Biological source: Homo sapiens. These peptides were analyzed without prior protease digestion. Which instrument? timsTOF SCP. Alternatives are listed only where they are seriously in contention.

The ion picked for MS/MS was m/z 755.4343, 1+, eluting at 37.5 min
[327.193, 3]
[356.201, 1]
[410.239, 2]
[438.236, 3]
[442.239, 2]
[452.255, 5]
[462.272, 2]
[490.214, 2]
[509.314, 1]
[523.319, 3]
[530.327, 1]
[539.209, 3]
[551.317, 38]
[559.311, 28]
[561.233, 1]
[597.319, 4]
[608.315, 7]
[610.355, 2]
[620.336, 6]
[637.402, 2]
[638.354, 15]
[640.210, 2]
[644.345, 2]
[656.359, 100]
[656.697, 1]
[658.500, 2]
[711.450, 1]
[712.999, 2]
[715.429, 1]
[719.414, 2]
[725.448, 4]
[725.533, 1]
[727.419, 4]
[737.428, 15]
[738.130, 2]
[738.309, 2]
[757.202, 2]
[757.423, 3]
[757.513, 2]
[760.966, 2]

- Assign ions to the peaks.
  559.311 is y6 | 656.359 is y7 | 438.236 is b5 | 551.317 is b6 | 638.354 is b7 | 620.336 is b7-H2O | 410.239 is a5 | 523.319 is a6 | 610.355 is a7 | 737.428 is precursor-H2O | 452.255 is internal-PPSGL

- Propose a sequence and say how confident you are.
  VPPSGLSV, 0.98

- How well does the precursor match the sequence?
  Expected m/z 755.4298; deviation +6.0 ppm.